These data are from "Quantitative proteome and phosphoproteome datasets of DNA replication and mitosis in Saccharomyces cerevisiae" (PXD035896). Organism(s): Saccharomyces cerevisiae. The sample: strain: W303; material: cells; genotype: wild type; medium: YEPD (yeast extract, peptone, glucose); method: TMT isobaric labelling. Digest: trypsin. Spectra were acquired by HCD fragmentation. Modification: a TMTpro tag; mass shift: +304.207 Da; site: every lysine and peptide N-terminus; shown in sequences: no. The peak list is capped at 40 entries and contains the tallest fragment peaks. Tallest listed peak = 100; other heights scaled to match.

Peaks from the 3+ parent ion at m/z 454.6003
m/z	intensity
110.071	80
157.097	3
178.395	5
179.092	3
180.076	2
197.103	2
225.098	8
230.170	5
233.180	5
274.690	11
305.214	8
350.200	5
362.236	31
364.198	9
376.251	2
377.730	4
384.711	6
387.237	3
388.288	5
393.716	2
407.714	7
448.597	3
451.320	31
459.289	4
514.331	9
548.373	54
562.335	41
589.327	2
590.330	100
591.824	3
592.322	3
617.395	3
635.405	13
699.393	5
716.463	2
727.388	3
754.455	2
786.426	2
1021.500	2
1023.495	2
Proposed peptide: GPMHSPK, firm
Molecular formula: C48[13C]14H102N12[15N]4O15S | Calculated mass: 1360.7782 Da | Precursor mass error: +0.6 ppm | Explained intensity: 86% | From protein: Carboxypeptidase S (CPS1, P27614) | Position in protein: 56-62 | Species: Saccharomyces cerevisiae | Neutral mass: 1360.779 Da | Residues whose order the peaks leave open: none
Fragment annotation: imm. H = 110.07, int HS-28 = 197.10, int HS = 225.10, y2^2 = 274.69, tag ion = 305.21, b1 = 362.24, b4^2 = 364.20, y4-18^2 = 377.73, b5^2 = 407.71, parent-18^3 = 448.60, y1 = 451.32, b2 = 459.29, y2 = 548.37, a3 = 562.34, b3 = 590.33, y3-18 = 617.40, y3 = 635.41, a4 = 699.39, b4 = 727.39, y4-18 = 754.46